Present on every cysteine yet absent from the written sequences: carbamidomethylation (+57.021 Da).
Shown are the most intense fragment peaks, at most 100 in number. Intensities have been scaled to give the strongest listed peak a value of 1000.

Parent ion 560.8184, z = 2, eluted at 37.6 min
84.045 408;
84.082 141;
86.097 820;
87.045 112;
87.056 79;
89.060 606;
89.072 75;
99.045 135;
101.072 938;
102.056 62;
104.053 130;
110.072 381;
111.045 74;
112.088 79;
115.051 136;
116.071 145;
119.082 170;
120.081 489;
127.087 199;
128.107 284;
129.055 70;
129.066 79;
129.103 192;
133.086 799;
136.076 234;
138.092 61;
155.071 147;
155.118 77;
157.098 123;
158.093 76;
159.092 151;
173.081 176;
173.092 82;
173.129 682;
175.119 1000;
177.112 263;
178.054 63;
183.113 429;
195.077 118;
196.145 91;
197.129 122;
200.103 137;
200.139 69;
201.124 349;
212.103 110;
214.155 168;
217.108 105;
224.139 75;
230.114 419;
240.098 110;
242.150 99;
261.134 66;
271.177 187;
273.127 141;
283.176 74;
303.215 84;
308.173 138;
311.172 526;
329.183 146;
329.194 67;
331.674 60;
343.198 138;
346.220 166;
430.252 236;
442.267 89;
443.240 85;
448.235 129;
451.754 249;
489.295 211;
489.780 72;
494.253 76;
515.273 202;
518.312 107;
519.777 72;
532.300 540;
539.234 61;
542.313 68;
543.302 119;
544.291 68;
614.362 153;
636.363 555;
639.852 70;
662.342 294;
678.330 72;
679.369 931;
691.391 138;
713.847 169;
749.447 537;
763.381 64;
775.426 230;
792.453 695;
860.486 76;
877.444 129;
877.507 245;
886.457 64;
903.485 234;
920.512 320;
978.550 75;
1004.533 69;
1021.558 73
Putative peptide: VTQLFWK(carb)R (probable)
Monoisotopic mass: 1119.6189 Da | Precursor error: +3.0 ppm | Explained intensity: 50% | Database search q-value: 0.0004 | Source protein: Lipoprotein (NITINOP_0116, A0A0S4KRY2) | Taxon: Candidatus Nitrospira
What each peak is:
175.119: y(1)
101.072: Imm-Q
679.369: y(4)
86.097: Imm-L/I
792.453: y(5)
173.129: a(2)
532.300: y(3)
311.172: b(3)-H2O
120.081: Imm-F
183.113: b(2)-H2O
230.114: int. TQ
84.045: Imm-Q-NH3
201.124: b(2)
920.512: y(6)
662.342: y(4)-NH3
903.485: y(6)-NH3
515.273: y(3)-NH3
214.155: int. QL-CO
346.220: y(2)
159.092: Imm-W
329.183: b(3)
343.198: int. TQL
212.103: int. TQ-H2O
242.150: int. QL
442.267: b(4)
112.088: Imm-R-NH3
158.093: y(1)-NH3
1021.558: y(7)
1004.533: y(7)-NH3
329.194: y(2)-NH3
331.674: y(4)-NH3(2+)

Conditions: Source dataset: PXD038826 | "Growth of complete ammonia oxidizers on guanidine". The biological material was derived from Candidatus Nitrospira inopinata. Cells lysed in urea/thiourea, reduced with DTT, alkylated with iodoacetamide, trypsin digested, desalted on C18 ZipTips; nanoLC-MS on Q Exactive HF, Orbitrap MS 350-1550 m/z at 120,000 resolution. The proteins underwent trypsin digestion. The mass spectrometer used was Q Exactive HF, with HCD as the fragmentation method.